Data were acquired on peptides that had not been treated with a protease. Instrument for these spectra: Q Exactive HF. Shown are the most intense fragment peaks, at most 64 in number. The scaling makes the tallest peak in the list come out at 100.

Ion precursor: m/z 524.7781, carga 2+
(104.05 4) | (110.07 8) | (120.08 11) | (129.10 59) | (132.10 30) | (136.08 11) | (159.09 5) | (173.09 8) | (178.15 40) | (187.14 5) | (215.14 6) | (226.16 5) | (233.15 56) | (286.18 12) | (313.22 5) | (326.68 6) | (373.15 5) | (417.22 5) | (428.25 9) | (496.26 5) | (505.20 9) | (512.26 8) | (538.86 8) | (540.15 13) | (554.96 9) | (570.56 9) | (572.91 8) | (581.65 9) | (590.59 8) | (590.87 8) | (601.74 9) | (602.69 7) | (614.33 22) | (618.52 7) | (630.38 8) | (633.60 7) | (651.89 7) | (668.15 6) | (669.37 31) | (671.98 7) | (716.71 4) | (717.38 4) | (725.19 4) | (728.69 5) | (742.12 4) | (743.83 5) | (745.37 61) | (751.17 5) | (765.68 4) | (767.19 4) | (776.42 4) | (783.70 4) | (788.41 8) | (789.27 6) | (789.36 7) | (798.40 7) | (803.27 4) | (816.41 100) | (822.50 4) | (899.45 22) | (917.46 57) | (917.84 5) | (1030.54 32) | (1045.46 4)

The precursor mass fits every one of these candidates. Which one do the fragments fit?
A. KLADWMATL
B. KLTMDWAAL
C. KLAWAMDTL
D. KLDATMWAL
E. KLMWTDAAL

Answer: A, KLADWMATL. Matched b and y fragment ions: 8 for A, 2 for B, 5 for C, 3 for D and 2 for E.

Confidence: 0.99
Fragment ions: 104.05 = immonium M, 132.10 = y1, 159.09 = immonium W, 173.09 = AT internal, 215.14 = y2-H2O, 233.15 = y2, 286.18 = y3-H2O, 313.22 = b3, 373.15 = ADW internal, 417.22 = y4-H2O, 428.25 = b4, 614.33 = b5, 717.38 = a6, 745.37 = b6, 788.41 = a7, 789.36 = y7-H2O, 798.40 = b7-H2O, 816.41 = b7, 899.45 = b8-H2O, 917.46 = b8